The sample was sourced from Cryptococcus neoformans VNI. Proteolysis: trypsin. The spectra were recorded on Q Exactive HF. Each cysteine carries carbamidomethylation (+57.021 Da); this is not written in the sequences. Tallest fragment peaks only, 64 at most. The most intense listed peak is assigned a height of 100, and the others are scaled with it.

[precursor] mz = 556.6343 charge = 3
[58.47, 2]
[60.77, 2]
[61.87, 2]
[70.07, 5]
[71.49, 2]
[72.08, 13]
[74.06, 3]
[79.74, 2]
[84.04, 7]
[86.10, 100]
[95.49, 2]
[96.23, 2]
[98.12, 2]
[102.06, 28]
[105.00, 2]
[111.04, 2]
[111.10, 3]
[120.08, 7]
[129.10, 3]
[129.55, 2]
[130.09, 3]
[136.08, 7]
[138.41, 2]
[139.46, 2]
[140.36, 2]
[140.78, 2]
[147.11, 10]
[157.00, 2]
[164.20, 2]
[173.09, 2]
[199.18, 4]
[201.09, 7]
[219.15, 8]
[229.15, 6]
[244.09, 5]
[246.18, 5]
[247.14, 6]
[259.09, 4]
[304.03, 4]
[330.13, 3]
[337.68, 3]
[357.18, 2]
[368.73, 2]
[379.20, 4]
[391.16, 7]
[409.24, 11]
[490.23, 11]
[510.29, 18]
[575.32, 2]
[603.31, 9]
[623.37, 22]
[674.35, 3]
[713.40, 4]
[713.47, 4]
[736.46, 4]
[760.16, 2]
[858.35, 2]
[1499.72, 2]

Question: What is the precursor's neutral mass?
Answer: In daltons, 1666.881, from (m/z − 1.00728) × 3.

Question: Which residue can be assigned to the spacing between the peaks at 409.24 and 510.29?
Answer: The spacing comes out at 101.05. That corresponds to threonine (T), residue mass 101.05.

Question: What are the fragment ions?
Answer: 147.11 = y1; 74.06 = y1++; 246.18 = y2; 409.24 = y3; 510.29 = y4; 623.37 = y5; 736.46 = y6; 368.73 = y6++; 247.14 = b2; 490.23 = b4; 603.31 = b5; 674.35 = b6; 129.10 = y1-H2O; 130.09 = y1-NH3; 229.15 = y2-NH3; 219.15 = a2; 575.32 = a5; 173.09 = internal-AE-CO; 201.09 = internal-AE; 244.09 = internal-DQ; 259.09 = internal-EE; 330.13 = internal-AEE; 357.18 = internal-DQI; 391.16 = internal-FDQ; 72.08 = imm(V); 84.04 = imm(E-H2O); 86.10 = imm(L/I); 102.06 = imm(E); 120.08 = imm(F); 136.08 = imm(Y)

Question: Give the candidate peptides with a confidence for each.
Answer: VFDQIAEELLTYVK
Estimated confidence: 99%